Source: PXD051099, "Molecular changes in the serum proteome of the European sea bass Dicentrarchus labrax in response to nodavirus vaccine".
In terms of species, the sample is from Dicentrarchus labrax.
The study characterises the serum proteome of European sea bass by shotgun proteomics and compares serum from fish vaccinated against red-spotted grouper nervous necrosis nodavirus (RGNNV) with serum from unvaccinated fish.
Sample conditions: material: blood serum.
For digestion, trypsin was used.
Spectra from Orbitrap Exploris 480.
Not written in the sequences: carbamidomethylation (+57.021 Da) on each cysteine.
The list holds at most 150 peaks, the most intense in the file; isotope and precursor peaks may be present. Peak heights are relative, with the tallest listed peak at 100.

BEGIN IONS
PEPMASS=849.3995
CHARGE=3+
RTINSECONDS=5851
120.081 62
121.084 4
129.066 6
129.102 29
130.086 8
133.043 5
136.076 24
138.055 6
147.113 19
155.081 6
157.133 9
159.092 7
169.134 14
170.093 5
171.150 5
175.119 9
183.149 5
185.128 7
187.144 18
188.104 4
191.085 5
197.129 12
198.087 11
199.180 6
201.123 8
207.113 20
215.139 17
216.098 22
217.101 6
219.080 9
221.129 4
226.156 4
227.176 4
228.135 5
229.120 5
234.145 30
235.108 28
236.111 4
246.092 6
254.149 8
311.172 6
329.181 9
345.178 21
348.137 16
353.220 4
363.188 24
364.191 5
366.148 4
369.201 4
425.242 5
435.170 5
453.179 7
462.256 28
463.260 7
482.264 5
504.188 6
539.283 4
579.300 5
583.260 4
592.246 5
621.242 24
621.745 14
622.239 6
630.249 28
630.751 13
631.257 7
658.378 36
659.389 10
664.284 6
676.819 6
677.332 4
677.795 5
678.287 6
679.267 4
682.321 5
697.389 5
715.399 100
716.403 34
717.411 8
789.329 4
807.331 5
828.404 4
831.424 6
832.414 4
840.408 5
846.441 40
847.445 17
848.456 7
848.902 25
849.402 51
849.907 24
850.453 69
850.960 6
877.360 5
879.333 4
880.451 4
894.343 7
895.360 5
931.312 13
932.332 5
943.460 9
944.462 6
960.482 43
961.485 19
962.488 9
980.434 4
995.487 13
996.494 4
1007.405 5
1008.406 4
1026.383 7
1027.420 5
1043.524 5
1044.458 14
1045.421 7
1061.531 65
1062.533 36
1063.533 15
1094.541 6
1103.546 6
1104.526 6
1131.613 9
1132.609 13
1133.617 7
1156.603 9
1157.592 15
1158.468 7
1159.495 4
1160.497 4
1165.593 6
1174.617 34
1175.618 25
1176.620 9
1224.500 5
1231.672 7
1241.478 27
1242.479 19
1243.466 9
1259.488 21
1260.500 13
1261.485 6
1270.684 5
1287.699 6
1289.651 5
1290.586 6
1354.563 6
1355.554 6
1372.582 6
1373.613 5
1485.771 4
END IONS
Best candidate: FSMSSEM(+15.99)DLNTLLTNMGPVVESK
Confidence in the match: 0.99
Formula: C107H176N26O39S3 | Intensity explained: 67% | Bonds covered: 15 of 22 | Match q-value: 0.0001 | From protein: Angiotensinogen (agt, A0A8C4E112) | Location: 361-383 | Protein's organism: Dicentrarchus labrax | Neutral mass: 2545.177 Da
Assigned peaks:
m/z 147.113: y1 +K
m/z 234.145: y2 +S
m/z 363.188: y3 +E
m/z 462.256: y4 +V
m/z 658.378: y6 +PV
m/z 715.399: y7 +G
m/z 846.441: y8 +M
m/z 960.482: y9 +N
m/z 1061.531: y10 +T
m/z 1174.617: y11 +L
m/z 1287.699: y12 +L
m/z 235.108: b2 +FS
m/z 366.148: b3 +M
m/z 453.179: b4 +S
m/z 931.312: b8
m/z 1259.488: b11 +LNT
m/z 1372.582: b12 +L
m/z 129.102: y1-H2O
m/z 130.086: y1-NH3
m/z 345.178: y3-H2O
m/z 697.389: y7-H2O
m/z 943.460: y9-NH3
m/z 1043.524: y10-H2O
m/z 1156.603: y11-H2O
m/z 1157.592: y11-NH3
m/z 579.300: y11-NH3 2+
m/z 1485.771: y14-NH3
m/z 995.487: y18-NH3 2+
m/z 348.137: b3-H2O
m/z 435.170: b4-H2O
m/z 1026.383: b9-H2O
m/z 1241.478: b11-H2O
m/z 1354.563: b12-H2O
m/z 207.113: a2
m/z 849.402: prec 3+
m/z 155.081: int(GP)
m/z 169.134: int(PV-CO)
m/z 187.144: int(TL-CO)
m/z 188.104: int(NT-CO)
m/z 191.085: int(SM-CO)
m/z 197.129: int(PV)
m/z 198.087: int(NT-H2O)
m/z 199.180: int(LL-CO)
m/z 201.123: int(DL-CO)
m/z 215.139: int(TL)
m/z 216.098: int(NT)
m/z 219.080: int(SM)
m/z 227.176: int(LL)
m/z 228.135: int(LN)
m/z 229.120: int(DL)
m/z 246.092: int(NM)
m/z 254.149: int(GPV)
m/z 311.172: int(LNT-H2O)
m/z 329.181: int(LNT)
m/z 353.220: int(GPVV)
m/z 425.242: int(PVVE)
m/z 120.081: Imm-F
m/z 121.084: Imm-F 13C
m/z 217.101: int(NT) 13C
m/z 236.111: b2 13C
m/z 364.191: y3 13C
m/z 463.260: y4 13C
m/z 716.403: y7 13C
m/z 717.411: y7 13C2
m/z 847.445: y8 13C
m/z 848.456: y8 13C2
m/z 944.462: y9-NH3 13C
m/z 961.485: y9 13C
m/z 962.488: y9 13C2
m/z 1062.533: y10 13C
m/z 1063.533: y10 13C2
m/z 1175.618: y11 13C
m/z 1176.620: y11 13C2
m/z 1242.479: b11-H2O 13C
m/z 1260.500: b11 13C